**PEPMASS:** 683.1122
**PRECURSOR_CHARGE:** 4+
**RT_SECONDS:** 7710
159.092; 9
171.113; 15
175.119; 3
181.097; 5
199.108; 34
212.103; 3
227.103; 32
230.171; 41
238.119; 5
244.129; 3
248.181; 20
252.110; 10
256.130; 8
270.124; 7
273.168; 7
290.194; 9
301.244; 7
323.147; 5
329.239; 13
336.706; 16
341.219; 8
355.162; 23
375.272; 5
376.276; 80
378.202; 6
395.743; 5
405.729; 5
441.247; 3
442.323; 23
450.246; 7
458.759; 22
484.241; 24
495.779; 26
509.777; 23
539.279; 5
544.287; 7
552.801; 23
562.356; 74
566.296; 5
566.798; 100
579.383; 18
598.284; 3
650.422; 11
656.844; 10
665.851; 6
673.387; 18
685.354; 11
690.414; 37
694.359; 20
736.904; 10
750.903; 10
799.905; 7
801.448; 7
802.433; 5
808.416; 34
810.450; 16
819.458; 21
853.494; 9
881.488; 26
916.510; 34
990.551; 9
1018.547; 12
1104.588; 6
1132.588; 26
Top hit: (+229.16)-VLHAC(+57.02)AHNPTGIDPTPEQWK(+229.16) [near certain, 99%]
PTMs: a TMT 6/10/11-plex tag on the N-terminus, carbamidomethylation on C5 and a TMT 6/10/11-plex tag on K20
Calculated mass: 2728.4161 Da
Precursor error: +1.3 ppm
Share of listed intensity explained: 87%
Bond coverage: 17 of 19
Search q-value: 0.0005
Organism: Homo sapiens
Termini: one end was not made by the enzyme
Residues the ladder does not order: P9-T10, P14-T15
Fragment matches:
imm(W)	159.092
internal GI	171.113
internal PT-H2O	181.097
internal PT	199.108
internal NP	212.103
internal PE	227.103
intact tag	230.171
internal PTG-H2O	238.119
internal HN	252.110
internal PTG	256.130
y2-NH3^2+	273.168
b3^2+	290.194
a1	301.244
internal AHN	323.147
b1	329.239
internal PEQ	355.162
y1	376.276
b8^3+	378.202
b5^2+	405.729
b6^2+	441.247
b2	442.323
y5-NH3^2+	450.246
y5^2+	458.759
internal PTGID	484.241
b7^2+	509.777
b13^3+	539.279
y2	562.356
b8^2+	566.798
b3	579.383
b4	650.422
b10-H2O^2+	656.844
b10^2+	665.851
y3-NH3	673.387
b11-H2O^2+	685.354
y3	690.414
b11^2+	694.359
b12^2+	750.903
b13-NH3^2+	799.905
y4-H2O	801.448
y4-NH3	802.433
b13^2+	808.416
b5	810.450
y4	819.458
a6	853.494
b6	881.488
y5	916.510
a7	990.551
b7	1018.547
a8	1104.588
b8	1132.588

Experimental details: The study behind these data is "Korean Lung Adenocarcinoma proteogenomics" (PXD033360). The biological source of the sample is Homo sapiens. Sample details: material: lung tissue; clinical group: never-smoker lung adenocarcinoma without EGFR or ALK alteration; extract: tryptic peptides, high-pH reversed-phase fraction, global proteome; fraction: 22. Enzymatic digestion was performed using trypsin. How were the spectra acquired? On Q Exactive, using HCD.